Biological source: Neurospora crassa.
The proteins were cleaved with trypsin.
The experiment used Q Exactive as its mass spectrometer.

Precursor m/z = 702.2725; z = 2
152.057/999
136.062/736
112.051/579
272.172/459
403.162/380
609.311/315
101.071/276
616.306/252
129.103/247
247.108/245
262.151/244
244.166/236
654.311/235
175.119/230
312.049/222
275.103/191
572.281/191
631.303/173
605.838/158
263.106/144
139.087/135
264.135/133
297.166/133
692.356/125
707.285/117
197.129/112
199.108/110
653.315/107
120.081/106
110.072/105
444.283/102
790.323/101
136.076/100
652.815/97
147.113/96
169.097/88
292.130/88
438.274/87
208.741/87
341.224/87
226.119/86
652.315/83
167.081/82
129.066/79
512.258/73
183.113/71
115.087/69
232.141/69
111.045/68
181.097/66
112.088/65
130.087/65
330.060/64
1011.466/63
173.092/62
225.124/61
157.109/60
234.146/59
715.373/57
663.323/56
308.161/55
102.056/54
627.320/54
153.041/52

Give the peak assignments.
m/z 175.119: y1 +R
m/z 272.172: y2 +P
m/z 707.285: y6
m/z 275.103: b2 +(-17.03)-QY
m/z 403.162: b3 +Q
m/z 157.109: y1-H2O
m/z 512.258: y5-H3PO4
m/z 609.311: y6-H3PO4
m/z 790.323: y7-H3PO4
m/z 247.108: a2
m/z 101.071: Q immonium
m/z 112.088: R-NH3 immonium
m/z 136.076: Y immonium

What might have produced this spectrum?
(-17.03)-QYQIT(+79.97)PGNS(+79.97)PR
Estimated probability: 99%

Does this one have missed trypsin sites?
No missed sites.

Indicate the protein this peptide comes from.
Uncharacterized protein (NCU08006, Q7SAN5), residues 366 to 376.